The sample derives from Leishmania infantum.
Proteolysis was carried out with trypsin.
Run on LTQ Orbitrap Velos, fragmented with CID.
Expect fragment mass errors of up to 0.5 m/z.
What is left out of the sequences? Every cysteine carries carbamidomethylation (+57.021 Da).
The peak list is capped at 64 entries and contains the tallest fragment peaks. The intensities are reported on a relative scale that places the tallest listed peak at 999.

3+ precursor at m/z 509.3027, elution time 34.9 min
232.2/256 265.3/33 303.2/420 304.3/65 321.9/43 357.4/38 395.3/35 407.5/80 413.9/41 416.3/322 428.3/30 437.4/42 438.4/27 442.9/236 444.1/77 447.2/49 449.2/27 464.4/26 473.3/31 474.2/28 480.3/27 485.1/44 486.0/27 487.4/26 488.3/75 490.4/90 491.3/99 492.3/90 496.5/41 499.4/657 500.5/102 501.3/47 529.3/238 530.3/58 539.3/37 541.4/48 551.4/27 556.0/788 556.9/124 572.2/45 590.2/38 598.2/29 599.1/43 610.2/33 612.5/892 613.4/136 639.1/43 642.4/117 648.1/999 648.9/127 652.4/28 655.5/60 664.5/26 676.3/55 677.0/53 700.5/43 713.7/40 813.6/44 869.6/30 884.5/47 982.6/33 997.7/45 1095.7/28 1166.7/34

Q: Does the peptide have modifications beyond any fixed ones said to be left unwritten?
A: No reportable modification.

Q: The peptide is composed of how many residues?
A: Its length is 15 residues.

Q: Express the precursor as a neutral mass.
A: 1524.886 Da, i.e. (m/z − 1.00728) × 3.

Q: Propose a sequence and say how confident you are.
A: KSCAPGVIAIILAGR (99%)

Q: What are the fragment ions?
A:
ion	m/z
y2	232.2
y3	303.2
y7^2+	357.4
b8^2+	407.5
y8^2+	413.9
y4	416.3
b9^2+	442.9
b4	447.2
b10-H2O^2+	490.4
b10^2+	499.4
y5	529.3
y5 iso1	530.3
b11^2+	556.0
b12^2+	612.5
y6	642.4
b13^2+	648.1
b7	700.5
b8	813.6
b9	884.5
y10	982.6
b10	997.7

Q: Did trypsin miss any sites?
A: After K1; 1 in total.

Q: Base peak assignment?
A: m/z 648.1 is due to b13^2+, that is, the first 13 residues (KSCAPGVIAIILA), charge 2+.

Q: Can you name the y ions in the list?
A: y2, y3, y4, y5, y6, y7, y8 and y10.

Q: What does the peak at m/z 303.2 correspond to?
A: Identity of m/z 303.2: y3 - the last 3 residues (AGR), charge 1+.